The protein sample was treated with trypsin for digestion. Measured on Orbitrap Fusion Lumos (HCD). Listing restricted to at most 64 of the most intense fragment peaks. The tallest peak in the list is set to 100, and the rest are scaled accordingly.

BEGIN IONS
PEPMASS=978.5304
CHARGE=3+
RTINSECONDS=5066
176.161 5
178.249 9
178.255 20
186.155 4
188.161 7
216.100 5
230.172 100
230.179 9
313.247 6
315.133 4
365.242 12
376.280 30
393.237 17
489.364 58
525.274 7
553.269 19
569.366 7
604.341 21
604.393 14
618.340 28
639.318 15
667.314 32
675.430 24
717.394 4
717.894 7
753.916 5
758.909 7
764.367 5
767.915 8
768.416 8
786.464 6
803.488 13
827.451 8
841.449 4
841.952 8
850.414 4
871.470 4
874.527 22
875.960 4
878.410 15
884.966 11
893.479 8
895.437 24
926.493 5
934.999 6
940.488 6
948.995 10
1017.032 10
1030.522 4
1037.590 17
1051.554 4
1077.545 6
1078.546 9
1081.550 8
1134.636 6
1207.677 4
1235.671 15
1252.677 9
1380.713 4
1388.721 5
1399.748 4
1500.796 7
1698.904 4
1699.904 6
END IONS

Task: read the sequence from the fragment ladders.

Precursor (3+) at m/z 978.5304: neutral mass 2932.569 Da.

y series from the C-terminal end, starting value H2O + H+ (19.018):
y1 376.280: +357.262 = K(+229.16)
y2 489.364: +113.084 = L/I
y3 604.393: +115.029 = D
y4 675.430: +71.037 = A
y5 803.488: +128.058 = Q
y6 874.527: +71.039 = A
y7 1037.590: +163.063 = Y
y9 1252.677: +215.087 = tentatively N + T, or Q + S, order unknown
y10 1399.748: +147.071 = F
y11 1500.796: +101.048 = T
y13 1698.904: +198.108 = tentatively P + T, order unknown
From the final y ion to the whole peptide (MH+): 1234.67 = a gap of unknown composition

The b ions, taken from the N-terminus, build up from a proton (1.007):
b1 393.237: +392.230 = Y with the terminal +229.16
b2 553.269: +160.032 = C(+57.02)
b3 667.314: +114.045 = N
b4 764.367: +97.053 = P
b5 878.410: +114.043 = N
b6 1235.671: +357.261 = K(+229.16)

What the steps support is [TMT6plex]-YC[Carbamidomethyl]NPNK[TMT6plex]<gap 198.108>TF<gap 215.087>YAQADLK[TMT6plex]; they leave the rest open. L = Leu or Ile.

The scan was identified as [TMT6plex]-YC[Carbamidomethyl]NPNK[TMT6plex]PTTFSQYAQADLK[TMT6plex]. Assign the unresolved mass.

198.108 Da is PT, whose residues add up to 198.100.
215.087 Da is SQ, whose residues add up to 215.091.
Its calculated mass is 2932.536 Da, and the precursor gives 2932.569.

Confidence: 99%
Interpreted peaks: SQ internal 216.100, tag ion 230.172, QAD internal 315.133, a1+ 365.242, y1+ 376.280, b1+ 393.237, y2+ 489.364, a2+ 525.274, b2+ 553.269, PNK[TMT6plex] internal 569.366, y3+ 604.393, b6++ 618.340, a3+ 639.318, b3+ 667.314, y4+ 675.430, b8++ 717.394, b8++ iso1 717.894, b9-H2O++ 758.909, b4+ 764.367, b9++ 767.915, b9++ iso1 768.416, y5-NH3+ 786.464, y5+ 803.488, b10++ 841.449, a5+ 850.414, y6+ 874.527, b11-H2O++ 875.960, b5+ 878.410, b11++ 884.966, b12-NH3++ 940.488, b12++ 948.995, b13++ 1030.522, y7+ 1037.590, a6+ 1207.677, b6+ 1235.671, y9+ 1252.677, y10+ 1399.748, y11+ 1500.796, y13+ 1698.904, y13+ iso1 1699.904